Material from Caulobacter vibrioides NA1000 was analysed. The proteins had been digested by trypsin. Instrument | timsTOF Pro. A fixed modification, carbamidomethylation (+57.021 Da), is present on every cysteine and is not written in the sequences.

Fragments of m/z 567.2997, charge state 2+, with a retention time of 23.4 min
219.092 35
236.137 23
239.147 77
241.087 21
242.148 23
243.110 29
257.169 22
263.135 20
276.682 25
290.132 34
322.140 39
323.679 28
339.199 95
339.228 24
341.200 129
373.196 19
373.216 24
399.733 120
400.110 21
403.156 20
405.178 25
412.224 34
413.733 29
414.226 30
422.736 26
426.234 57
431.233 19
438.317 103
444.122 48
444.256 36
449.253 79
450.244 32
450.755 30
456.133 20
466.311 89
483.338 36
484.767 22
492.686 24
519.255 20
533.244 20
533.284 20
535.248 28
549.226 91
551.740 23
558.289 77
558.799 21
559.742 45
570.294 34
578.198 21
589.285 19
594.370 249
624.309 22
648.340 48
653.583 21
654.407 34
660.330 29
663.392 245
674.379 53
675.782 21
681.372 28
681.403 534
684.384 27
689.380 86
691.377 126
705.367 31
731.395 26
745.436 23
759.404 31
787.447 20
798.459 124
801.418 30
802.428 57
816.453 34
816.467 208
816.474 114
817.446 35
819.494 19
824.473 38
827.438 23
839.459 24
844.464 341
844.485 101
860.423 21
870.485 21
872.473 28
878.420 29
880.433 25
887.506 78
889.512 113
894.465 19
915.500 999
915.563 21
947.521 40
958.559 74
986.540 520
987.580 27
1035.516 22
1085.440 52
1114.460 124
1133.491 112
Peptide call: VRPLQSYAAE
Conf.: firm
Mods: none
Theoretical neutral mass: 1132.5877 Da
Precursor mass error: -2.5 ppm
Backbone bonds with an ion: 7 of 9
Protein match: Carbamoyl phosphate synthase large chain (carB, Q9A4D6)
Termini: one end was not made by the enzyme
Peak annotations: 290.132: y3 | 878.420: y8 | 466.311: b4 | 594.370: b5 | 681.403: b6 | 341.200: b6^2 | 844.464: b7 | 422.736: b7^2 | 915.500: b8 | 986.540: b9 | 239.147: b2-NH3 | 663.392: b6-H2O | 827.438: b7-NH3 | 413.733: b7-H2O^2 | 414.226: b7-NH3^2 | 449.253: b8-H2O^2 | 484.767: b9-H2O^2 | 438.317: a4 | 816.467: a7 | 887.506: a8 | 558.289: p-H2O^2 | 242.148: int LQ | 322.140: int SYA | 339.199: int PLQ | 426.234: int PLQS | 660.330: int PLQSYA